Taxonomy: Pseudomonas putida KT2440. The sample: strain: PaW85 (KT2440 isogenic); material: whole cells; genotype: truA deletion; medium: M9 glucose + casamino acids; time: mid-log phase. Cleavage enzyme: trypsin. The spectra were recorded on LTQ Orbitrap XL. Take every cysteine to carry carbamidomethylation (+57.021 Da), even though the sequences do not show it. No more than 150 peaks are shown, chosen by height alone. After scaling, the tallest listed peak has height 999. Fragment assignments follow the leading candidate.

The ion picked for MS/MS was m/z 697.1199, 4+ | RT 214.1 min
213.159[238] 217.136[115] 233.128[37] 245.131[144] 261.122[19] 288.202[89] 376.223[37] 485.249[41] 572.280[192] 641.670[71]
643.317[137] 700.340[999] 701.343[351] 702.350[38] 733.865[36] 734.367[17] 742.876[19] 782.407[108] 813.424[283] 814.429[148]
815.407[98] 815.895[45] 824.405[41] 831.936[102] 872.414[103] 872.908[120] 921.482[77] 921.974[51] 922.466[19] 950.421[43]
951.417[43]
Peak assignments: 485.249 = y3, 572.280 = y4, 643.317 = y5, 700.340 = y6, 813.424 = y7, 213.159 = b2, 376.223 = b3, 921.482 = b16-18^2+, 217.136 = int(IM-28), 233.128 = int(YP-28), 245.131 = int(IM), 261.122 = int(YP), 701.343 = y6 isotope, 702.350 = y6 2nd isotope, 814.429 = y7 isotope
Peptide: VLYPINKADKQDEIMTLLGASYFR 90%
Modifications: none | Formula: C127H201N31O37S | Mass error: -0.6 ppm | Matched intensity: 74% | Backbone bonds with an ion: 7 of 23 | Taxon: Pseudomonas putida | Observed mass: 2784.450 Da